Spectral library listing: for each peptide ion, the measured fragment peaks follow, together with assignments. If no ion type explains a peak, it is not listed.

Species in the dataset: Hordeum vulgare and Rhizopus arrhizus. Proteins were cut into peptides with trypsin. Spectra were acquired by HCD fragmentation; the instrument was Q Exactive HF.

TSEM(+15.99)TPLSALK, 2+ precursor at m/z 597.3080
628.403 : 1000 = y6 | 161.092 : 626 = a2 | 189.087 : 559 = b2 | 86.097 : 553 = Imm-L/I | 147.113 : 489 = y1 | 418.265 : 433 = y4 | 102.055 : 424 = Imm-E | 84.045 : 418 = Imm-E-H2O
84.081 : 406 = Imm-K-NH3 | 171.076 : 398 = b2-H2O | 729.451 : 380 = y7 | 129.102 : 316 = y1-H2O | 130.086 : 285 = y1-NH3 | 300.118 : 252 = b3-H2O | 331.233 : 214 = y3 | 369.214 : 210 = int PLSA
812.487 : 206 = y8-CH4SO | 259.074 : 203 = int EM(+15.99)-H2O | 260.196 : 191 = y2 | 876.487 : 171 = y8 | 277.086 : 161 = int EM(+15.99) | 318.130 : 145 = b3 | 217.081 : 134 = int SE | 183.149 : 122 = int PL-CO
482.296 : 122 = int PLSAL | 531.351 : 110 = y5 | 298.175 : 96 = int PLS | 211.144 : 95 = int PL | 941.527 : 95 = y9-CH4SO | 199.071 : 94 = int SE-H2O | 711.439 : 83 = y7-H2O | 346.105 : 76 = int SEM(+15.99)-H2O
1005.530 : 75 = y9 | 858.474 : 74 = y8-H2O | 447.154 : 65 = b4-H2O | 364.116 : 64 = int SEM(+15.99) | 1028.558 : 49 = y10-CH4SO
Posterior probability: 0.99